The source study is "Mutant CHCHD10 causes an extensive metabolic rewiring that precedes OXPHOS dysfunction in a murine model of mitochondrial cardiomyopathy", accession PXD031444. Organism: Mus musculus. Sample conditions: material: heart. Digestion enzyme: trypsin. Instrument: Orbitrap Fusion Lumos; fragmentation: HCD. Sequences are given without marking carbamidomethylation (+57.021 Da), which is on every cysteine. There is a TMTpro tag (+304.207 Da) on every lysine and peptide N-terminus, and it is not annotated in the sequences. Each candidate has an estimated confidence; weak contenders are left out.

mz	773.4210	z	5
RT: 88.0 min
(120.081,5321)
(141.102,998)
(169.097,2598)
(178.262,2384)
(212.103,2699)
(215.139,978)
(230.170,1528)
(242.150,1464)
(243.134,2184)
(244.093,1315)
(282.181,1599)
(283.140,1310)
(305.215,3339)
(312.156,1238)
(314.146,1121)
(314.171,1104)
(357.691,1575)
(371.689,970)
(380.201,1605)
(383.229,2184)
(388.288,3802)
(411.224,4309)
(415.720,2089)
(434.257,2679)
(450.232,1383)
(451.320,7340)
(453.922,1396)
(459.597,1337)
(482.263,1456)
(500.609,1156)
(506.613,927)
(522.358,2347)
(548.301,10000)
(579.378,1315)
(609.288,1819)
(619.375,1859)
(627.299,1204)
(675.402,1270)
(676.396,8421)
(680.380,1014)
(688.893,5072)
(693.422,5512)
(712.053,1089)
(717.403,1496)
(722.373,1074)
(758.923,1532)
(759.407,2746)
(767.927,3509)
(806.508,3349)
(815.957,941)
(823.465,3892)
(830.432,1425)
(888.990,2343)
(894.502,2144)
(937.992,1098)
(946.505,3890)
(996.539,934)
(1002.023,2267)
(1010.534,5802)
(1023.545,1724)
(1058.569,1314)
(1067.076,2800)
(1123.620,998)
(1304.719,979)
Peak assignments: 451.320 is y1 +K, 522.358 is y2 +A, 619.375 is y3 +N[Ammonia-loss], 676.396 is y4 +G, 823.465 is y5 +F, 894.502 is y6 +A, 1023.545 is y7 +E, 1304.719 is y10 +PAL, 434.257 is b1 +E, 548.301 is b2 +N, 830.432 is b5 +PNA, 688.893 is b7(2+) +NK, 717.403 is b8(2+) +G, 767.927 is b9(2+) +T, 888.990 is b11(2+) +LE, 946.505 is b12(2+) +D, 1010.534 is b13(2+) +Q, 1067.076 is b14(2+) +I, 1123.620 is b15(2+) +I, 680.380 is b7-NH3(2+), 758.923 is b9-H2O(2+), 815.957 is b10-NH3(2+), 937.992 is b12-NH3(2+), 1002.023 is b13-NH3(2+), 1058.569 is b14-NH3(2+), 141.102 is int(PA-CO), 169.097 is int(PA), 212.103 is int(NP), 215.139 is int(TL), 242.150 is int(QI), 243.134 is int(LE), 244.093 is int(DQ), 282.181 is int(PAL), 283.140 is int(PNA), 314.146 is int(QAN), 314.171 is int(ALE), 411.224 is int(PALE), 482.263 is int(PALEA), 120.081 is imm. F, 305.215 is cleaved tag
Best hit: ENPNANKGTLEDQIIQANPALEAFGN[Ammonia-loss]AK
Probability: 75%
Neutral mass: 3862.069 Da